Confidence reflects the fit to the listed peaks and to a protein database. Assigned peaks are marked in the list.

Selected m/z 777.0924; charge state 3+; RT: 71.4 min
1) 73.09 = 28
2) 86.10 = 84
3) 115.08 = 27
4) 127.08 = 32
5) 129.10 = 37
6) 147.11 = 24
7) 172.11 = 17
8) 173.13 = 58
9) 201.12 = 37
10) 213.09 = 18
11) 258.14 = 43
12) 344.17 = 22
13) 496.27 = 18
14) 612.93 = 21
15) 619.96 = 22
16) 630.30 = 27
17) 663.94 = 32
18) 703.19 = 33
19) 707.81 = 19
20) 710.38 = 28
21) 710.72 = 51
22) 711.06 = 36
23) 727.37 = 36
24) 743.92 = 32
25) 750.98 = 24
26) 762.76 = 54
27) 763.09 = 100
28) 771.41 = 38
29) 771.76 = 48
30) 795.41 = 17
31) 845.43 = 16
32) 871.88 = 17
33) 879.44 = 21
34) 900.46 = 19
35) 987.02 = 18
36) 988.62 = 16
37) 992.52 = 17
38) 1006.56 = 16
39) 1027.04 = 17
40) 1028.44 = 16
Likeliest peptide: none found

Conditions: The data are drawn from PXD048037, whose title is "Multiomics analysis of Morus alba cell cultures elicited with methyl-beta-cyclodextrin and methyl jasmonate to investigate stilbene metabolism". Source organism: Morus alba. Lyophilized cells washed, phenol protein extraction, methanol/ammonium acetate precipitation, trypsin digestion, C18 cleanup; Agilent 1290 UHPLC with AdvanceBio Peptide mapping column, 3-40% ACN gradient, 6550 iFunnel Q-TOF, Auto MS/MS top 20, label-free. Experimental condition: material: suspension culture cells; extract: total protein, phenol extraction, tryptic digest. The proteins had been digested by trypsin. Which instrument and fragmentation? 6550 iFunnel Q-TOF LC/MS and CID.